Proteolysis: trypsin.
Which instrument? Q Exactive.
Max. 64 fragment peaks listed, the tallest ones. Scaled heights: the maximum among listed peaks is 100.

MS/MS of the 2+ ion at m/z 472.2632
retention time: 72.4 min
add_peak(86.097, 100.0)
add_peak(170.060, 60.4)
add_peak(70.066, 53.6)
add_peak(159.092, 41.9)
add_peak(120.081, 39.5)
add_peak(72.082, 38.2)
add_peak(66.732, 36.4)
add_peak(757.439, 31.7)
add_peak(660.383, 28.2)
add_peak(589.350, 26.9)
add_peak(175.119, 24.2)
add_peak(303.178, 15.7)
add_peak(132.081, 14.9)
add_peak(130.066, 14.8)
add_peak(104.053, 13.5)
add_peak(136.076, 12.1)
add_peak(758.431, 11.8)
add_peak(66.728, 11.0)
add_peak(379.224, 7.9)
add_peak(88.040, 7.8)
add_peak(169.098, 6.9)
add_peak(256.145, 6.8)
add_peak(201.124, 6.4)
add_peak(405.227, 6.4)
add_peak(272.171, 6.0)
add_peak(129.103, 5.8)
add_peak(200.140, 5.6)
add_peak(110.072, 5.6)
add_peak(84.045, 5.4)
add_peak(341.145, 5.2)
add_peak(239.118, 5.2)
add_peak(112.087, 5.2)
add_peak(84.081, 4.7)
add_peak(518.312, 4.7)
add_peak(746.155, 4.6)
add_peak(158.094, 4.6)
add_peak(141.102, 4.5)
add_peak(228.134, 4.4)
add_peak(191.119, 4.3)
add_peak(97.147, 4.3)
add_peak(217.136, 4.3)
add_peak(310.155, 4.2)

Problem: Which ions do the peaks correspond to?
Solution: 70.066 imm(P), 72.082 imm(V), 86.097 imm(L/I), 104.053 imm(M), 112.087 imm(R-NH3), 141.102 internal PA-CO, 158.094 y1-NH3, 159.092 imm(W), 169.098 internal PA, 175.119 y1, 256.145 a2, 379.224 y7 2+, 405.227 y3, 518.312 y4, 589.350 y5, 660.383 y6, 757.439 y7

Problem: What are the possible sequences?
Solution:
1. WPAALVMR - 0.99